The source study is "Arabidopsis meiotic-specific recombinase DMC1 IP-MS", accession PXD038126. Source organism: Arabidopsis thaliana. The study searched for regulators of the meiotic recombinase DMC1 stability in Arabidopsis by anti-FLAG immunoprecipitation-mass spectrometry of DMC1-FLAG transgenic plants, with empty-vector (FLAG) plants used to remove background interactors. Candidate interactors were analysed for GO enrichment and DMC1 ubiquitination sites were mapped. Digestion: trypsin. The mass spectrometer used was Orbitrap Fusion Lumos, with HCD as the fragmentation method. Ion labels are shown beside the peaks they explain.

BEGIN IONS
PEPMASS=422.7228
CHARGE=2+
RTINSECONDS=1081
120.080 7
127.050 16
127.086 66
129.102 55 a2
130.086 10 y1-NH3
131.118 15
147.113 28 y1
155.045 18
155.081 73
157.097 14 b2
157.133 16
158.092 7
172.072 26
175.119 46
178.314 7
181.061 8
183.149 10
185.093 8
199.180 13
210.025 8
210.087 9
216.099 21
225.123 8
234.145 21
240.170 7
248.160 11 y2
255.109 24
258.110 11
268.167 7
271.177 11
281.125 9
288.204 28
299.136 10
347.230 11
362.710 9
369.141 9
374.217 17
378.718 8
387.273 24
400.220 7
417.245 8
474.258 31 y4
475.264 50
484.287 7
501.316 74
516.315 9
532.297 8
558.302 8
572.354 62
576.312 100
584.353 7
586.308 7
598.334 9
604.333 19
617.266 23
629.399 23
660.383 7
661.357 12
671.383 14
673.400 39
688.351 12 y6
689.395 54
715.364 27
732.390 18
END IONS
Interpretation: GVVDPETK - fairly high
Precursor mass error: -3.3 ppm
Intensity explained: 12%
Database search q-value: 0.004
Measured neutral mass: 843.431 Da
Residues whose order the peaks leave open: G1-V2, V3-D4, P5-E6
Further peaks fit a co-eluting peptide: GPLTTAQR/2 at m/z 422.24, with 155.081 b2, 175.119 y1, 268.167 b3, 374.217 y3, 475.264 y4, 576.312 y5, 689.395 y6